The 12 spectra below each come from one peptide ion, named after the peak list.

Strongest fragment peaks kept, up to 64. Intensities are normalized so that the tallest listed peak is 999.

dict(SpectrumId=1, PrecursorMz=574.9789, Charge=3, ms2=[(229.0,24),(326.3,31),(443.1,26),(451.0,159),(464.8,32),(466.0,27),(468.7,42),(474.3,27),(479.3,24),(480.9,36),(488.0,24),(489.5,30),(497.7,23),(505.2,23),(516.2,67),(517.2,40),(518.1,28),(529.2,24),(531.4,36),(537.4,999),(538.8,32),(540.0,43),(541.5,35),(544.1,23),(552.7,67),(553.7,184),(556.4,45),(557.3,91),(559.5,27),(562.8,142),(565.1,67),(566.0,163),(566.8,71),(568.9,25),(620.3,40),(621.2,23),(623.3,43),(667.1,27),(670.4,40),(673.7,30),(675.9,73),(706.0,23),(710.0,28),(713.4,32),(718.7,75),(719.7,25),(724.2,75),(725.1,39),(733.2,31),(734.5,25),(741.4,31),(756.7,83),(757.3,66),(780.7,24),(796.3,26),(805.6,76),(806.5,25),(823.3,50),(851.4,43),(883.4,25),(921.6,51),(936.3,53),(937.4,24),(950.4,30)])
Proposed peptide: IPGAM(ox)LNIGVAHEVASK (confident)
Elemental formula: C75H127N21O23S | Theoretical neutral mass: 1721.9134 Da | Precursor error: +0.8 ppm | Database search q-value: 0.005 | Taxon: Ceratopteris richardii
Annotated peaks:
y16+++	537.4
y11-H2O++	553.7
y11++	562.8
y6	670.4
b7	713.4
y7	741.4
y15++	756.7
b9	883.4

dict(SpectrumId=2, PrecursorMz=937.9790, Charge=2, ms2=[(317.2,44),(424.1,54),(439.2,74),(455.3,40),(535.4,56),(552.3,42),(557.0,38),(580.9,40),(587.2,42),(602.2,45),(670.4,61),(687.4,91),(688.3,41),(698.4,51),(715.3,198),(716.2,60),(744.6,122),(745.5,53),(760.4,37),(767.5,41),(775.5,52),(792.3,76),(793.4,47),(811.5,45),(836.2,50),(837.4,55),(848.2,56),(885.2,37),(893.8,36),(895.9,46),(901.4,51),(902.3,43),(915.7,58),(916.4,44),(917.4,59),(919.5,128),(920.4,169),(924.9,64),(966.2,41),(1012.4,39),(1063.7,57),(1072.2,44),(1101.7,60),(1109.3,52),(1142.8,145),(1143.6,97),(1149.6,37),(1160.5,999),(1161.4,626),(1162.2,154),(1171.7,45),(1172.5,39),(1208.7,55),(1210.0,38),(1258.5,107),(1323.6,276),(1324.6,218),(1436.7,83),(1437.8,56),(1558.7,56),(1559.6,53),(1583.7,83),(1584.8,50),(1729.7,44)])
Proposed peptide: YQFLYPFGWQEVAVK (confident)
Elemental formula: C94H127N19O22 | Theoretical neutral mass: 1873.9403 Da | Precursor error: +1.7 ppm | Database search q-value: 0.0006 | Taxon: Ceratopteris richardii
Annotated peaks:
y3	317.2
b3	439.2
b4-NH3	535.4
b4	552.3
y10++	580.9
a5	687.4
b5-NH3	698.4
b5	715.3
b5 isotope	716.2
y13++	792.3
y8	916.4
y10	1160.5
y10 isotope	1161.4
y11	1323.6
y11 isotope	1324.6
y12	1436.7
y12 isotope	1437.8
b12	1558.7
b12 isotope	1559.6
y13	1583.7
y13 isotope	1584.8

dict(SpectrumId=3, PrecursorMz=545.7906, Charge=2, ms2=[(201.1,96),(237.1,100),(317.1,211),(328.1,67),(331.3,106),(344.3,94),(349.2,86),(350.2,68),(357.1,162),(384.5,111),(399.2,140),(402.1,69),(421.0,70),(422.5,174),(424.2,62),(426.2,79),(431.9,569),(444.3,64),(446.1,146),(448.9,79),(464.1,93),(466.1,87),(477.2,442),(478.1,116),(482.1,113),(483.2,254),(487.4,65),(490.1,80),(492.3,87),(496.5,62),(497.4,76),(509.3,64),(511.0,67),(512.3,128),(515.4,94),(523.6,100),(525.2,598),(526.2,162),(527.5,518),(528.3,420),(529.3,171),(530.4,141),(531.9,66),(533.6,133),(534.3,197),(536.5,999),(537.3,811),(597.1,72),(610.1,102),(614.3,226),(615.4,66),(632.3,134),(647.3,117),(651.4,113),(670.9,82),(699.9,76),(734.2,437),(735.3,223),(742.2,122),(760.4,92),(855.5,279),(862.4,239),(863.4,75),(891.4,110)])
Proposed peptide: DLQSVAGATTK (confident)
Elemental formula: C45H79N13O18 | Theoretical neutral mass: 1089.5666 Da | Precursor error: +0.0 ppm | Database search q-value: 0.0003 | Taxon: Ceratopteris richardii
Annotated peaks:
a2	201.1
y3	349.2
b3	357.1
y4-H2O	402.1
b4-H2O	426.2
y9++	431.9
b4	444.3
y5	477.2
y5 isotope	478.1
b5-H2O	525.2
prec-H2O++	536.5
b6	614.3
b6 isotope	615.4
y7	647.3
y8	734.2
y8 isotope	735.3
b8	742.2
y9	862.4
y9 isotope	863.4

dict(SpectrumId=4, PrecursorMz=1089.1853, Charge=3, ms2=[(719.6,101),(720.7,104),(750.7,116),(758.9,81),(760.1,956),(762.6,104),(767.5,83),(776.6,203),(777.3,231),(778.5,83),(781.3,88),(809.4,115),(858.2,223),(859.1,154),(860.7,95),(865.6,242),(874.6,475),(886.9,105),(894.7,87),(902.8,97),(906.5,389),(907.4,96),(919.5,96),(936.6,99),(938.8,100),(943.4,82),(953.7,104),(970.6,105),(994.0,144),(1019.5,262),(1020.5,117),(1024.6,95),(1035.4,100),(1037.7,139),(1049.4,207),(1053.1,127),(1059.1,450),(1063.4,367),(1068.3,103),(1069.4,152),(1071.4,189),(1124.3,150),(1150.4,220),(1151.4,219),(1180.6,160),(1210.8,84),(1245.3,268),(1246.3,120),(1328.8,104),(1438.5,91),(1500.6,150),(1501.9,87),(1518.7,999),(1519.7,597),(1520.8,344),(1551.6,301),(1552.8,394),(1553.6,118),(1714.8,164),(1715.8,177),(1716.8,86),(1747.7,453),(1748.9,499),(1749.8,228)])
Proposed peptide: LIDYGYHAPTM(ox)SWPVPGTLMIEPTESESK (probable)
Elemental formula: C147H221N33O47S2 | Theoretical neutral mass: 3264.5359 Da | Precursor error: -0.6 ppm | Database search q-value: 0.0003 | Taxon: Ceratopteris richardii
Annotated peaks:
y14++	760.1
y7	777.3
y7 isotope	778.5
y15++	809.4
y16++	858.2
b15-H2O++	865.6
b15++	874.6
y8	906.5
y8 isotope	907.4
y9	1019.5
y9 isotope	1020.5
b19-H2O++	1049.4
y19++	1068.3
b20++	1124.3
y10	1150.4
b21++	1180.6
b22++	1245.3
y14	1518.7
y14 isotope	1519.7
b13	1551.6
y16	1714.8
y16 isotope	1715.8
b15	1747.7
b15 isotope	1748.9

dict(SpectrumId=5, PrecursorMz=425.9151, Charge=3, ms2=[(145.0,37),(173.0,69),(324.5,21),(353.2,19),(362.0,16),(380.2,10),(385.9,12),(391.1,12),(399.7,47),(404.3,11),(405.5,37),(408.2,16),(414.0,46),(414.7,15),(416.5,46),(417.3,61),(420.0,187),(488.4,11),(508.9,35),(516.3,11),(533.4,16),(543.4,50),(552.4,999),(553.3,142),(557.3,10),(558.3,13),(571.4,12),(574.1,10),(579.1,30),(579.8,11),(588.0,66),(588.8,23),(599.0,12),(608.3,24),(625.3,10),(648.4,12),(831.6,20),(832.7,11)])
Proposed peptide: TASGKPFVEVLK (probable)
Elemental formula: C59H98N14O17 | Theoretical neutral mass: 1274.7234 Da | Precursor error: +0.0 ppm | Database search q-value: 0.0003 | Taxon: Ceratopteris richardii
Annotated peaks:
a2	145.0
b2	173.0
y7++	416.5
a5	417.3
prec-H2O+++	420.0
y10-H2O++	543.4
y10++	552.4
y11++	588.0

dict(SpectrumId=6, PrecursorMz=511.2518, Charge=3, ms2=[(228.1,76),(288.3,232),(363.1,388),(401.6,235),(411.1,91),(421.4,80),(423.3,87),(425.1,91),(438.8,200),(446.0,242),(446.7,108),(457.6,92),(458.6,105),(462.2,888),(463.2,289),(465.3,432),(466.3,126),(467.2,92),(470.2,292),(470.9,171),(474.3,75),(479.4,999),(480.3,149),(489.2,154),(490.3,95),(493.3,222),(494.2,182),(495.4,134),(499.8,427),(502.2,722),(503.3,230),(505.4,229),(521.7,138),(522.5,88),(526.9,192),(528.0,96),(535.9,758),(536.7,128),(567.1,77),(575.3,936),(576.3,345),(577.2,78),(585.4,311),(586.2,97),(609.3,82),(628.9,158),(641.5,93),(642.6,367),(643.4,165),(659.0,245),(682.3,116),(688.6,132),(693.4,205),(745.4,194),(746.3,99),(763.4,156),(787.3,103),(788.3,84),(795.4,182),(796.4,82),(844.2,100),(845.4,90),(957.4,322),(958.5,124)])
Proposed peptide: SQGHDDFGLLVSEK (confident)
Elemental formula: C66H102N18O24 | Theoretical neutral mass: 1530.7314 Da | Precursor error: +1.4 ppm | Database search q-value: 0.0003 | Taxon: Ceratopteris richardii
Annotated peaks:
y5++	288.3
y3	363.1
y4	462.2
y4 isotope	463.2
b9-H2O++	470.2
b9++	479.4
prec-H2O+++	505.4
b10++	535.9
y5	575.3
y5 isotope	576.3
b11++	585.4
b12++	628.9
y12++	659.0
b13++	693.4
y7	745.4
y7 isotope	746.3
b7	787.3
b8	844.2
b9	957.4
b9 isotope	958.5

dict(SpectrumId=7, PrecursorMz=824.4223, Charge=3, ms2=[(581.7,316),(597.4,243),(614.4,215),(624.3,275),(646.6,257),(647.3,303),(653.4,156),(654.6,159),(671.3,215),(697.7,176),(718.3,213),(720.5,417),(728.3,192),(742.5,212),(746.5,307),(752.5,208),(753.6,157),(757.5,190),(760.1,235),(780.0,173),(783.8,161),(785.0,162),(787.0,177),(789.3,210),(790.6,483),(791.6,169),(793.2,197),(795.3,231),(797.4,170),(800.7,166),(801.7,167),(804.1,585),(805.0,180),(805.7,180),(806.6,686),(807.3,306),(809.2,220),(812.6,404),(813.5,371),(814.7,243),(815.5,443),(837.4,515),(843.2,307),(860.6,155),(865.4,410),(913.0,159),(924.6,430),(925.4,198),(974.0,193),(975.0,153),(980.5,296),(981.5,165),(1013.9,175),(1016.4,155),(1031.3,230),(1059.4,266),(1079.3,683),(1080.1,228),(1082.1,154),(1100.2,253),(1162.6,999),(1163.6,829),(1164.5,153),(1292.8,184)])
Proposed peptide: SNIPIVQIDPSFEGMDGGPGSLIK (confident)
Elemental formula: C109H175N27O36S | Theoretical neutral mass: 2470.2414 Da | Precursor error: +1.5 ppm | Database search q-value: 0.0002 | Taxon: Ceratopteris richardii
Annotated peaks:
y6	614.4
b6	624.3
b12-H2O++	647.3
y13++	654.6
y7	671.3
y14++	697.7
y8	728.3
y15++	746.5
b7	752.5
y16++	804.1
y9	843.2
y17++	860.6
b8	865.4
y18++	924.6
y19++	974.0
b9	980.5
b9 isotope	981.5
y11	1031.3
b10-H2O	1059.4
y21++	1079.3

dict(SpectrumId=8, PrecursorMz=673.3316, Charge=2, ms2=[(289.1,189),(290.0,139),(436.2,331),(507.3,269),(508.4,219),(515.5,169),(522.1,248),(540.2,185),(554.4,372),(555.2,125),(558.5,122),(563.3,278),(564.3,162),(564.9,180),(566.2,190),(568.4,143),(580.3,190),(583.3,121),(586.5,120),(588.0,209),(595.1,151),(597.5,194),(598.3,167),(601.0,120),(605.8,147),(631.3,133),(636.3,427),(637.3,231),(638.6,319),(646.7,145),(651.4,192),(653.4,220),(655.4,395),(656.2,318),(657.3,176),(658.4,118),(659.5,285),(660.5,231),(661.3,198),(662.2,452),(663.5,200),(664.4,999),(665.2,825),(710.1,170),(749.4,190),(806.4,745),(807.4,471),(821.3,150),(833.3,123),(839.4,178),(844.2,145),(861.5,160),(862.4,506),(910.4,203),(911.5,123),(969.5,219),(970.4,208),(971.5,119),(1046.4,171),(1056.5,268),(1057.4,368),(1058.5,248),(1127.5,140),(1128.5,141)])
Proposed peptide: AFASYGLEAFGGR (confident)
Elemental formula: C62H88N16O18 | Theoretical neutral mass: 1344.6463 Da | Precursor error: +1.8 ppm | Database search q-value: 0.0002 | Taxon: Ceratopteris richardii
Annotated peaks:
y3	289.1
y4	436.2
y5	507.3
b5-H2O	522.1
b5	540.2
y6	636.3
y6 isotope	637.3
prec-H2O++	664.4
y7	749.4
y8	806.4
y8 isotope	807.4
b8-H2O	821.3
b8	839.4
b9	910.4
b9 isotope	911.5
y9	969.5
y10	1056.5
b10	1057.4
b10 isotope	1058.5
y11	1127.5

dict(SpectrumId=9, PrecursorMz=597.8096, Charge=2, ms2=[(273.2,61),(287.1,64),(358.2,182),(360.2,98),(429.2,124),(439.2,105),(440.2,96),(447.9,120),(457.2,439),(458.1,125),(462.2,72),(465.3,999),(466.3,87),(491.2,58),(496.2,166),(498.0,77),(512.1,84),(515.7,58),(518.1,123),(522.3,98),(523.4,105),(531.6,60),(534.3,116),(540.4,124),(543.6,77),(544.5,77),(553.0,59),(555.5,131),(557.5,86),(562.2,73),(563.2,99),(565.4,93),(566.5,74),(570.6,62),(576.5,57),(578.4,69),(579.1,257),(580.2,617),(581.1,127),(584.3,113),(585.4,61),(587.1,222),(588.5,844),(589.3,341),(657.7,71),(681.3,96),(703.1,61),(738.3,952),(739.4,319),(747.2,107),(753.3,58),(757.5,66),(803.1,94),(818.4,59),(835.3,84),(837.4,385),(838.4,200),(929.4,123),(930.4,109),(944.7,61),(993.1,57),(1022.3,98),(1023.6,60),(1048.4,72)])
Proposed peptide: ATNAVGSAYAAAK (confident)
Elemental formula: C51H83N15O18 | Theoretical neutral mass: 1193.6041 Da | Precursor error: +0.5 ppm | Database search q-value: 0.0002 | Taxon: Ceratopteris richardii
Annotated peaks:
b3	287.1
b4	358.2
y4	360.2
a5	429.2
b5-H2O	439.2
b5	457.2
b5 isotope	458.1
b6-H2O	496.2
y5	523.4
y12++	562.2
b7-NH3	584.3
prec-H2O++	588.5
y7	681.3
y8	738.3
y8 isotope	739.4
b9-NH3	818.4
b9	835.3
y9	837.4
y9 isotope	838.4
y11	1022.3
b12	1048.4

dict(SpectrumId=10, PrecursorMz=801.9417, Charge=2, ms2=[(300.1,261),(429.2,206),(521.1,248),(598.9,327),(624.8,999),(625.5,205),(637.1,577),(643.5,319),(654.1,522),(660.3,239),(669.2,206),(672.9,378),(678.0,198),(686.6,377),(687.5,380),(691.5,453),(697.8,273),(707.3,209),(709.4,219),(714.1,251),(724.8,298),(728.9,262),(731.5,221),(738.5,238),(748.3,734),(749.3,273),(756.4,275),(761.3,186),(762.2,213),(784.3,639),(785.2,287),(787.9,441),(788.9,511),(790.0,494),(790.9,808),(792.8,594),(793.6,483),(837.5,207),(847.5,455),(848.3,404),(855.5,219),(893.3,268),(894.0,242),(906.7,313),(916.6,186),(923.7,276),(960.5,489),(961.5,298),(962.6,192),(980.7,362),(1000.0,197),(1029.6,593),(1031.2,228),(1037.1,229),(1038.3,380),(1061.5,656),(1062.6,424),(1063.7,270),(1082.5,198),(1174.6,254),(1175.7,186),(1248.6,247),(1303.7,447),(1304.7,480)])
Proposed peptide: WLEITLVNLSTDAK (confident)
Elemental formula: C73H119N17O23 | Theoretical neutral mass: 1601.8665 Da | Precursor error: +1.5 ppm | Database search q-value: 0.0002
Annotated peaks:
b2	300.1
b3	429.2
y5	521.1
b6-H2O	738.5
y7	748.3
y7 isotope	749.3
b6	756.4
prec-H2O++	792.8
b7-H2O	837.5
y8	847.5
b7	855.5
y9	960.5
y9 isotope	961.5
y10	1061.5
y10 isotope	1062.6
b9	1082.5
y11	1174.6
y11 isotope	1175.7
y12	1303.7

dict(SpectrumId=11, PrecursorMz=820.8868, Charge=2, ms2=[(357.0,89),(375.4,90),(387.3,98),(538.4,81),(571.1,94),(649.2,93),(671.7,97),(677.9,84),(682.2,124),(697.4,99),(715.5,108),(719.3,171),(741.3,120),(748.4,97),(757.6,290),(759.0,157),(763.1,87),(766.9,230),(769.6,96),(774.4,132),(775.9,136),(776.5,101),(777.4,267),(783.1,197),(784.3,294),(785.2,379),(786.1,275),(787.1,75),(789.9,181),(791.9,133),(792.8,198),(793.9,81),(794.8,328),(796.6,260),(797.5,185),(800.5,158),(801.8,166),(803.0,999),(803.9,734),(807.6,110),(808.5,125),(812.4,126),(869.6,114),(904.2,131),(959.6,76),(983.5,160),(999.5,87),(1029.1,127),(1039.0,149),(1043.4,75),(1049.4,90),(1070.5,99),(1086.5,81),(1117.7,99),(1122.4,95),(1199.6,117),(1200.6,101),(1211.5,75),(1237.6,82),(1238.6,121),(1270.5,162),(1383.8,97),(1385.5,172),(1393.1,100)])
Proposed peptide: KELAESDSVYDQEK (probable)
Elemental formula: C69H109N17O29 | Theoretical neutral mass: 1639.7577 Da | Precursor error: +0.8 ppm | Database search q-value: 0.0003
Annotated peaks:
y3-NH3 or b7++	387.3
y5	682.2
b9	959.6
y8	983.5
y9	1070.5
b10	1122.4
y10	1199.6
y10 isotope	1200.6
b11	1237.6
y11	1270.5
y12	1383.8

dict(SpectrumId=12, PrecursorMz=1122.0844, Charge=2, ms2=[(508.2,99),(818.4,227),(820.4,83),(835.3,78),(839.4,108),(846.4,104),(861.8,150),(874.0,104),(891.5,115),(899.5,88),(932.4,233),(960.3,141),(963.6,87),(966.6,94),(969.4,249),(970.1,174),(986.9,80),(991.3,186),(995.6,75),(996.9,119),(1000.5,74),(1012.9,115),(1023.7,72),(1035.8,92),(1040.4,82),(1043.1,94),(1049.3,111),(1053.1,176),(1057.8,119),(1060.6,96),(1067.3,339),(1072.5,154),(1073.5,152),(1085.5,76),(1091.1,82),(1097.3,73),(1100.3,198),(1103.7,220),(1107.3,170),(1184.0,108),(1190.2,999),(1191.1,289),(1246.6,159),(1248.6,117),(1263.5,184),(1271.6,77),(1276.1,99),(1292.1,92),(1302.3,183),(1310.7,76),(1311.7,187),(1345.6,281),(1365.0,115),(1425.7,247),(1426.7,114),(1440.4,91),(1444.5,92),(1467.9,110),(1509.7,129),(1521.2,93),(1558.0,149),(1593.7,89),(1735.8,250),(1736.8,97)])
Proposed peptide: GLVTSIAQQVEGQNPNVWFR (probable)
Elemental formula: C100H155N29O30 | Theoretical neutral mass: 2242.1495 Da | Precursor error: +2.1 ppm | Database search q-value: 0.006 | Taxon: Ceratopteris richardii
Annotated peaks:
y3	508.2
y6	818.4
y7	932.4
y8	1060.6
y10	1246.6
b13	1311.7
y11	1345.6
b14	1425.7
b14 isotope	1426.7
b17	1735.8
b17 isotope	1736.8

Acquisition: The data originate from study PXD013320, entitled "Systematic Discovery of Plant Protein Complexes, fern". The sample is from Ceratopteris richardii. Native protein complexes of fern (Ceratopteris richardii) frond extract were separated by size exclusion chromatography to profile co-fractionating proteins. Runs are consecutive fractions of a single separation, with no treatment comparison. Protease used: trypsin. Recorded on Orbitrap Fusion. Fragment m/z values are accurate only to about 0.5.